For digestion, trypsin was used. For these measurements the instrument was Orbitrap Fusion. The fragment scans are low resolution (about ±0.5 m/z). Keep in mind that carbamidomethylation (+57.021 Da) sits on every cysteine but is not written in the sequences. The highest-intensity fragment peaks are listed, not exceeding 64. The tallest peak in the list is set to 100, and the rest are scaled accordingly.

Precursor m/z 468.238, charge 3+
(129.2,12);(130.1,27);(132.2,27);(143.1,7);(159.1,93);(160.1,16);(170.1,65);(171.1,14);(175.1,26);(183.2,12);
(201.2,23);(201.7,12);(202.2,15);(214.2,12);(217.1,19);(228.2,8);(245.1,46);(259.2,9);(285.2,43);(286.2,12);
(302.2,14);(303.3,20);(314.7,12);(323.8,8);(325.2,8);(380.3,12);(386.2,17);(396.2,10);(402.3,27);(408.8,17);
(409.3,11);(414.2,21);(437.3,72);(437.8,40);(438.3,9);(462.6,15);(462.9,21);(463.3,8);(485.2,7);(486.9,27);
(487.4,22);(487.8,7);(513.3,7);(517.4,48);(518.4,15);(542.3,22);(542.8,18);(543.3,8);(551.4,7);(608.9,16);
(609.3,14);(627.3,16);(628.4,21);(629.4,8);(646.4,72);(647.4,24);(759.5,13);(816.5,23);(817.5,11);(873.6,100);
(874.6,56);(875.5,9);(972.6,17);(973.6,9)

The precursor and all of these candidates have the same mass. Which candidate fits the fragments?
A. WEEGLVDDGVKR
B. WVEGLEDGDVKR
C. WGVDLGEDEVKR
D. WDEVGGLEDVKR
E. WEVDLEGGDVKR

The answer is D. The b and y ion matches total 5 for A, 9 for B, 8 for C, 19 for D and 10 for E.

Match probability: 0.99
Assigned peaks:
  175.1 y1
  303.3 y2
  402.3 y3
  201.7 y3(2+)
  517.4 y4
  259.2 y4(2+)
  646.4 y5
  323.8 y5(2+)
  759.5 y6
  380.3 y6(2+)
  816.5 y7
  408.8 y7(2+)
  873.6 y8
  437.3 y8(2+)
  972.6 y9
  486.9 y9(2+)
  325.2 y9(3+)
  551.4 y10(2+)
  608.9 y11(2+)
  302.2 b2
  628.4 y5-H2O
  513.3 b4-NH3
  462.6 prec-H2O(3+)
  159.1 imm(W)
  518.4 y4 M+1
  647.4 y5 M+1
  817.5 y7 M+1
  874.6 y8 M+1
  973.6 y9 M+1